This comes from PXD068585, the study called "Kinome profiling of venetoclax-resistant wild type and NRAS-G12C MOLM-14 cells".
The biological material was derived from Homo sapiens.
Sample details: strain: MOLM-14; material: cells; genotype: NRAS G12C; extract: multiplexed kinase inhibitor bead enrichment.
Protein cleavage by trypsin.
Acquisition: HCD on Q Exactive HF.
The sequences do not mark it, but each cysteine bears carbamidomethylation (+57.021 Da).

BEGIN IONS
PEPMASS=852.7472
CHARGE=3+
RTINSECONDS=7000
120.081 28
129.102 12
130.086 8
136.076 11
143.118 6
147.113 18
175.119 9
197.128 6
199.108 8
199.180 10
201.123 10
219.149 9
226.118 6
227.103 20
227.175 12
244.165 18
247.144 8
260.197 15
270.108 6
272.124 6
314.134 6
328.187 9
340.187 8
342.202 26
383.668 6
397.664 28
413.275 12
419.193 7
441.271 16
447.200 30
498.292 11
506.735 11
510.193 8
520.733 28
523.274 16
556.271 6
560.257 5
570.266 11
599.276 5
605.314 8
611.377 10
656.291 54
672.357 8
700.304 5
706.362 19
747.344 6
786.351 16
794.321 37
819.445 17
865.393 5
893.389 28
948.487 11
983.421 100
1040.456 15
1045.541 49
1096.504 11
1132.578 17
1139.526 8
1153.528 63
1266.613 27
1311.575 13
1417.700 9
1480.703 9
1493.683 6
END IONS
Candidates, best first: {"(ac)-SQDHFHVFVGDLSPEITTEDIK": 0.80, "other": 0.20}
Precursor neutral mass: 2555.220 Da
Fragment assignments: 120.081 (imm(F)); 129.102 (y1-H2O); 130.086 (y1-NH3); 147.113 (y1); 199.108 (PE-CO internal); 201.123 (LS internal); 219.149 (VF-CO internal); 227.103 (PE internal); 247.144 (VF internal); 260.197 (y2); 272.124 (VGD internal); 314.134 (SPE internal); 340.187 (PEI internal); 397.664 (b6 2+); 419.193 (FVGD internal); 447.200 (b7 2+); 510.193 (b4); 520.733 (b8 2+); 523.274 (y9 2+); 570.266 (b9 2+); 605.314 (y5); 656.291 (b11 2+); 706.362 (y6); 747.344 (b13-H2O 2+); 794.321 (b6); 819.445 (y7); 865.393 (a7); 893.389 (b7); 948.487 (y8); 1040.456 (b8); 1045.541 (y9); 1132.578 (y10); 1139.526 (b9); 1311.575 (b11); 1417.700 (y13); 1493.683 (b13-H2O)